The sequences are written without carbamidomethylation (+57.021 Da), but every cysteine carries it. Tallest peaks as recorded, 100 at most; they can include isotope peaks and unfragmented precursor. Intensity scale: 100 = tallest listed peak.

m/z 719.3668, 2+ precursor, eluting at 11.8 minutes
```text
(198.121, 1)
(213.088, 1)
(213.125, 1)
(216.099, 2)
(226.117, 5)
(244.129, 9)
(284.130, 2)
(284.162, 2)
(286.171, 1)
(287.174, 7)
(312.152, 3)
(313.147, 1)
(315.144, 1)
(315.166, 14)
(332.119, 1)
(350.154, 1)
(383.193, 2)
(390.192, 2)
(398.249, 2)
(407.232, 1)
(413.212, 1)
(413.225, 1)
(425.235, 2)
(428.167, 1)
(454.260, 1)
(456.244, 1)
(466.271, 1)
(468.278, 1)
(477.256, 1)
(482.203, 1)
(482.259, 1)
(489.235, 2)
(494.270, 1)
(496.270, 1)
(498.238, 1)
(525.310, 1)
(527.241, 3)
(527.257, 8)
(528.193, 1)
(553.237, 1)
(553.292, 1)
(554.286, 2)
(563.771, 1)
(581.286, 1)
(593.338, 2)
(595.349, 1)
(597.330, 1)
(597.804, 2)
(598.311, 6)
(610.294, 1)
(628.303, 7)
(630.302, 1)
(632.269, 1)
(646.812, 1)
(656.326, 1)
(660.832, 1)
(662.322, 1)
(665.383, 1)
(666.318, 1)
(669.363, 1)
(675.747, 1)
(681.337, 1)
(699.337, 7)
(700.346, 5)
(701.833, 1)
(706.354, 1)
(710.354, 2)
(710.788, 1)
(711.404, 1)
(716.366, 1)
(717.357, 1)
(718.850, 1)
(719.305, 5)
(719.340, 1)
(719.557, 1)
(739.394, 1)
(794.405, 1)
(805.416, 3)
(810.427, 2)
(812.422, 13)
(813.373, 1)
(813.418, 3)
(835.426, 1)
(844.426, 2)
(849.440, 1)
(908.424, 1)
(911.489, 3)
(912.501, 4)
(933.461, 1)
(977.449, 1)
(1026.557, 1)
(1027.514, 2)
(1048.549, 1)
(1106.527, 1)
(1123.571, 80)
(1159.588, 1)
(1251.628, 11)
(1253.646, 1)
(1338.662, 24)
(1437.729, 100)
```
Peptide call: VSGAPDVLATHAGDK
How sure: 0.99
PTMs: none | Formula: C61H100N18O22 | Theoretical neutral mass: 1436.7260 Da | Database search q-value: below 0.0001 | Protein match: FAD linked oxidase domain protein (Amuc_1466, B2UL15) | Residues: 16-30 | Taxon: Akkermansia muciniphila | Order not fixed by the main ion series: P5-D6, A12-K15
Peak identities:
- y4, 390.192
- y5, 527.257
- y6, 628.303
- y7, 699.337
- y8, 812.422
- y9++, 456.244
- y11, 1123.571
- y12++, 597.804
- y13, 1251.628
- y14, 1338.662
- b3, 244.129
- b4, 315.166
- b6, 527.241
- b8, 739.394
- b9, 810.427
- b10, 911.489
- b11, 1048.549
- y6-H2O, 610.294
- y7-H2O, 681.337
- y8-H2O, 794.405
- y11-NH3, 1106.527
- y11-H2O++, 553.292
- y14-H2O++, 660.832
- b3-H2O, 226.117
- a8, 711.404
- parent-H2O++, 710.354
- parent, 1437.729
- int PD, 213.088
- int SGA, 216.099
- int PDV, 312.152
- int SGAP, 313.147
- int APDV, 383.193
- int PDVL, 425.235
- y7 iso1, 700.346
- b10 iso1, 912.501

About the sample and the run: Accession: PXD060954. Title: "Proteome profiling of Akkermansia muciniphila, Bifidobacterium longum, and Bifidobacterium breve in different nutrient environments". organism=Akkermansia muciniphila ATCC BAA-835. The study asks how glycans shape growth and protein expression of Akkermansia muciniphila, Bifidobacterium breve and Bifidobacterium longum in monoculture and pairwise co-culture. Cultures were grown anaerobically for 24 h in BHI base medium alone or with glucose + N-acetylglucosamine, mucin or arabinoxylan, with three biological replicates each, and analysed by label-free proteomics. Sample details: strain: ATCC BAA-835; treatment: monoculture; medium: BHI base medium; material: cell pellet; time: 24 h. The proteins had been digested by trypsin. The mass spectrometer used for acquisition was timsTOF Pro.